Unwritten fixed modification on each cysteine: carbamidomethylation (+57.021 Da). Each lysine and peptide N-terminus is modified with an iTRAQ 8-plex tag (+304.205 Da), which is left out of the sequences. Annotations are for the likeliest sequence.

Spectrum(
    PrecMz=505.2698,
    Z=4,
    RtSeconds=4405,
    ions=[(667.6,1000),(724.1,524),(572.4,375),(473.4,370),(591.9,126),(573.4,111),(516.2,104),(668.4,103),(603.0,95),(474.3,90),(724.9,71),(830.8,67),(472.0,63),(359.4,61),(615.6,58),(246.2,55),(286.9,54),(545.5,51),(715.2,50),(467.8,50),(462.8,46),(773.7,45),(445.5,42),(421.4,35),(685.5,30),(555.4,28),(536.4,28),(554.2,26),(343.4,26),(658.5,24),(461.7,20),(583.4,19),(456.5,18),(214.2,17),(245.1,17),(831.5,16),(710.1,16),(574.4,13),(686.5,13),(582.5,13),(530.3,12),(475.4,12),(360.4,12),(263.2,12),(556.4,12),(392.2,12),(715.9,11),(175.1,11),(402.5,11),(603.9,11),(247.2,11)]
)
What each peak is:
- 246.2: y2
- 359.4: y3
- 473.4: y4
- 572.4: y5
- 286.9: y5(2+)
- 685.5: y6
- 343.4: y6(2+)
- 421.4: b5(2+)
- 472.0: b6(2+)
- 545.5: b7(2+)
- 603.0: b8(2+)
- 667.6: b9(2+)
- 724.1: b10(2+)
- 773.7: b11(2+)
- 830.8: b12(2+)
- 555.4: y5-NH3
- 536.4: b7-H2O(2+)
- 658.5: b9-H2O(2+)
- 360.4: y3 M+1
- 474.3: y4 M+1
- 556.4: y5-NH3 M+1
- 573.4: y5 M+1
- 686.5: y6 M+1
Rank 1: HN[Deamidated]GNITFDEIVNIAR (0.70); alternatively HNGN[Deamidated]ITFDEIVNIAR (0.25)
Measured neutral mass: 2017.050 Da

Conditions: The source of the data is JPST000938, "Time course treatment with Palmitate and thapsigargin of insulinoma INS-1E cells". The sample was sourced from Rattus rattus. Digestion protease: trypsin. Instrument: LTQ Orbitrap Velos (fragmentation by CID). Fragment tolerance: 0.5 m/z.